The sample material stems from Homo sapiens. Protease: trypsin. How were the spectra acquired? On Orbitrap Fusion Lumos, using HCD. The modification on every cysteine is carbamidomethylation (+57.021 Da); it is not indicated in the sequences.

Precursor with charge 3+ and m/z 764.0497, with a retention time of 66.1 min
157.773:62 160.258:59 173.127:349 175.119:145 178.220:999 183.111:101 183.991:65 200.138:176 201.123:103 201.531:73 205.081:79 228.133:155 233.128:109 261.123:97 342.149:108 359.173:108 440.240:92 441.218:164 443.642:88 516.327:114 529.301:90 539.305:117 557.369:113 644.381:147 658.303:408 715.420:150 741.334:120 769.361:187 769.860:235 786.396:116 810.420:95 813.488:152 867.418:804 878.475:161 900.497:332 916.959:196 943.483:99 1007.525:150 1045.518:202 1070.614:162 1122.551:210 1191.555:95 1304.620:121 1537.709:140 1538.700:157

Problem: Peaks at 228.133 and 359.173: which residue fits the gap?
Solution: Subtraction gives 131.040, which matches the residue mass of methionine (M) (131.040).

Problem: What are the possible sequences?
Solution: QVMVVPVGPTCDEYAQK(gg)VR, 0.99

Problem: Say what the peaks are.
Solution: [(175.119, "y1 +R"), (516.327, "y3 +K(gg)V"), (644.381, "y4 +Q"), (715.420, "y5 +A"), (878.475, "y6 +Y"), (1007.525, "y7 +E"), (1122.551, "y8 +D"), (1537.709, "y12"), (769.361, "y12^2"), (867.418, "y14^2 +PV"), (916.959, "y15^2 +V"), (228.133, "b2 +QV"), (359.173, "b3 +M"), (342.149, "b3-17"), (440.240, "b4-18"), (441.218, "b4-17"), (539.305, "b5-18"), (200.138, "a2"), (769.860, "y12^2 iso1"), (1538.700, "y12 iso1")]